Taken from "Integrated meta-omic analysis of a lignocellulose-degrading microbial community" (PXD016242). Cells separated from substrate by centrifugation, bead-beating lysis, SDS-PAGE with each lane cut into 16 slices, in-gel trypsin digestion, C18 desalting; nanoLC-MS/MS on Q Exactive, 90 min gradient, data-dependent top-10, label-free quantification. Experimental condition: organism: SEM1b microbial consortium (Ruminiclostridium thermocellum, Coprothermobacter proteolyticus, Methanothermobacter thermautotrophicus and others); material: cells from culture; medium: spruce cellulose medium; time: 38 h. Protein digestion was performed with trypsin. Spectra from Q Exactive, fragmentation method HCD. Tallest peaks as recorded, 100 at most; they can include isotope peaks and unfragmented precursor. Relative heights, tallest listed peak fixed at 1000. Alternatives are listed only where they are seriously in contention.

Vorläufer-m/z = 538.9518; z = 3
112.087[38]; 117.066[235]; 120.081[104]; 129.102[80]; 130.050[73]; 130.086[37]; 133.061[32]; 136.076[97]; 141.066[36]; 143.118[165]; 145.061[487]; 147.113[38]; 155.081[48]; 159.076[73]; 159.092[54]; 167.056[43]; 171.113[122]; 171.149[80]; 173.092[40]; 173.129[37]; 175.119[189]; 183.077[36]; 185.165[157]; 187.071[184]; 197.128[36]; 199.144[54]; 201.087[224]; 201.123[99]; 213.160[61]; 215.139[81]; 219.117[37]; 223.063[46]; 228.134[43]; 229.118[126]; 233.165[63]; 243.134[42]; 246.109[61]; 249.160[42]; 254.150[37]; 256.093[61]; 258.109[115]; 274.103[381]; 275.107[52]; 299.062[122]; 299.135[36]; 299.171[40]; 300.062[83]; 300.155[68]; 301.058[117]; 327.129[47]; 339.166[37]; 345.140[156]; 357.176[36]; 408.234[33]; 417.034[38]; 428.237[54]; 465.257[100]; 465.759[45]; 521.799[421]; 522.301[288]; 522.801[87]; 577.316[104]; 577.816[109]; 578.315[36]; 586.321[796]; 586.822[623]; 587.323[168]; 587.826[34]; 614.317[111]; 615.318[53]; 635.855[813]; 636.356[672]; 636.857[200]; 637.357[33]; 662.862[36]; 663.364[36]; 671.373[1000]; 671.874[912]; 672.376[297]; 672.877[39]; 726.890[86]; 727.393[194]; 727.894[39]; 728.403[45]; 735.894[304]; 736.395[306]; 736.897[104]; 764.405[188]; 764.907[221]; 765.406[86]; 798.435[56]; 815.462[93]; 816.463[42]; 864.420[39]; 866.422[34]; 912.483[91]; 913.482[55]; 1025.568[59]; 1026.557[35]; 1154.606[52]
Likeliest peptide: SGEAVELNALWNRR
Reliability: 0.99
Could also be: -
Modifications: none; Calculated mass: 1613.8274 Da; Explained intensity: 87%; Backbone bonds with an ion: 9 of 13; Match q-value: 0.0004; Neutral mass: 1613.834 Da; Residues the ladder does not order: A9-R13
Fragment matches:
- immonium R-17, 112.087
- a2, 117.066
- int. AV-28, 143.118
- b2, 145.061
- int. GE-28, 159.076
- immonium W, 159.092
- int. AV, 171.113
- int. EA-28, 173.092
- y1, 175.119
- int. EA-18, 183.077
- int. GE, 187.071
- int. EA, 201.087
- int. VE-28, 201.123
- int. EL-28, 215.139
- int. LN, 228.134
- int. VE, 229.118
- int. EL, 243.134
- a3, 246.109
- b3-18, 256.093
- int. GEA, 258.109
- b3, 274.103
- b3 13C, 275.107
- int. LNA, 299.171
- int. EAV, 300.155
- b4-18, 327.129
- int. ELN-18, 339.166
- b4, 345.140
- int. ELN, 357.176
- y6^2, 408.234
- y3-17, 428.237
- y7^2, 465.257
- y7^2 13C, 465.759
- y8^2, 521.799
- y8^2 13C, 522.301
- y8^2 13C2, 522.801
- y9-18^2, 577.316
- y9-18^2 13C, 577.816
- y9-18^2 13C2, 578.315
- y9^2, 586.321
- y9^2 13C, 586.822
- y9^2 13C2, 587.323
- y9^2 13C3, 587.826
- y4-17, 614.317
- y4-17 13C, 615.318
- y10^2, 635.855
- y10^2 13C, 636.356
- y10^2 13C2, 636.857
- y10^2 13C3, 637.357
- y11-17^2, 662.862
- y11-17^2 13C, 663.364
- y11^2, 671.373
- y11^2 13C, 671.874
- y11^2 13C2, 672.376
- y11^2 13C3, 672.877
- y12-18^2, 726.890
- y5-17, 727.393
- y12^2, 735.894
- y12^2 13C, 736.395
- y12^2 13C2, 736.897
- y13^2, 764.405
- y13^2 13C, 764.907
- y13^2 13C2, 765.406
- y6-17, 798.435
- y6, 815.462
- y6 13C, 816.463
- y7-17, 912.483
- y7-17 13C, 913.482
- y8-17, 1025.568
- y9-17, 1154.606